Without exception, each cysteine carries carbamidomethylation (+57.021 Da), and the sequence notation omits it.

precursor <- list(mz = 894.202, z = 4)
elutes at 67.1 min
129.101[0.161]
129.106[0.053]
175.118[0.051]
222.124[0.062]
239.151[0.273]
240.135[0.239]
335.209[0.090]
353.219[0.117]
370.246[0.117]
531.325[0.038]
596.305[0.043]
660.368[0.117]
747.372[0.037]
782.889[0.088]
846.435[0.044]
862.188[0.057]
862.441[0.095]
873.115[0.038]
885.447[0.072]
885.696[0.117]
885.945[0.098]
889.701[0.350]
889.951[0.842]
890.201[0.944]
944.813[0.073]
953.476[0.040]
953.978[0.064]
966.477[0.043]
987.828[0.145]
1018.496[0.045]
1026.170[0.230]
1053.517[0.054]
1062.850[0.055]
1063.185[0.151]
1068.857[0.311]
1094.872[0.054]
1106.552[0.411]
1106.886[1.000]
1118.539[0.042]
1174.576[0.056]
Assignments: 175.118 (y1), 239.151 (b2-H2O), 240.135 (b2-NH3), 353.219 (b3-NH3), 370.246 (b3), 531.325 (y5), 596.305 (b5-NH3), 660.368 (y6), 747.372 (y13++), 782.889 (y14++), 846.435 (y8), 862.188 (y30++++), 862.441 (y30++++ iso1), 873.115 (y23+++), 889.701 (prec-H2O++++), 889.951 (prec-NH3++++), 890.201 (prec-NH3++++ iso1), 944.813 (y25+++), 953.476 (y17++), 953.978 (y17++ iso1), 987.828 (y26+++), 1026.170 (y27+++), 1053.517 (y19++), 1068.857 (y28+++), 1106.552 (y29+++), 1106.886 (y29+++ iso1), 1174.576 (y21++)
Possible sequences:
1) QKLQDETNLRLEAENNLAAYRQEADEATLAR [99%]
Theoretical neutral mass: 3572.7819 Da
Source protein: Glial fibrillary acidic protein (GFAP, P14136)
Taxon: Homo sapiens
Residues the ladder does not order: T7-N8, L9-R10, L11-E12, A13-E14, N15-L17, A19-E23, A24-D25, A27-A30

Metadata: The sample derives from Homo sapiens. Sample details: clinical group: histologically normal; time: adult; material: spinal cord; extract: SDS-PAGE gel protein fractionation; method: gel fractionation, LTQ Orbitrap Elite; fraction: 15. The proteins underwent trypsin digestion. Ion dissociation was performed by HCD.